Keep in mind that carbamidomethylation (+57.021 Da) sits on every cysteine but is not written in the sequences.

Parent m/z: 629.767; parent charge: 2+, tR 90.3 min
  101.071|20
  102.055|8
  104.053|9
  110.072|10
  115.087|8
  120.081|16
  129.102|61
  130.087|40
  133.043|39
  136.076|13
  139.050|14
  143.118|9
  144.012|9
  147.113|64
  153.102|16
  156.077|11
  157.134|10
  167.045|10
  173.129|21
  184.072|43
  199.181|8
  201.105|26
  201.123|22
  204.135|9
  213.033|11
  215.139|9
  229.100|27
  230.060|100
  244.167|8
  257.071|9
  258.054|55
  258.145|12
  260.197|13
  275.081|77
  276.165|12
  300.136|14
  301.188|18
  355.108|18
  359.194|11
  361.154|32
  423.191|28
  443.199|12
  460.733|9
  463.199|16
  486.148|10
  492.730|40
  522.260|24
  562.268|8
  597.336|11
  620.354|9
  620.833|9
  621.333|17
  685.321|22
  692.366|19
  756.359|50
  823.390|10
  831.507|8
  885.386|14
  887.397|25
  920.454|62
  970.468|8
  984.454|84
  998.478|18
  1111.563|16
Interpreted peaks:
147.113,y(1)
423.191,y(3)
522.260,y(4)
685.321,y(5)
756.359,y(6)
887.397,y(7)
984.454,y(8)
492.730,y(8) 2+
275.081,b(2)
129.102,y(1)-H2O
130.087,y(1)-NH3
258.145,y(2)-H2O
359.194,y(3)-CH4SO
692.366,y(6)-CH4SO
920.454,y(8)-CH4SO
460.733,y(8)-CH4SO 2+
257.071,b(2)-H2O
258.054,b(2)-NH3
355.108,b(3)-NH3
486.148,b(4)-NH3
133.043,a(1)
201.105,PM-CO internal
229.100,PM internal
300.136,PMA internal
463.199,PMAY internal
562.268,PMAYV internal
102.055,Imm-E
104.053,Imm-M
136.076,Imm-Y
Shortlist:
- CNPMAYVM(ox)EK | near certain
Chemical formula: C52H83N13O17S3; Source protein: Fructose-1,6-bisphosphatase 1 (FBP1, P09467); Observed mass: 1257.519 Da; Order taken from the database: C1-N2, M8-E9

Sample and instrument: This sample is of Homo sapiens origin. Spectra were acquired by HCD fragmentation.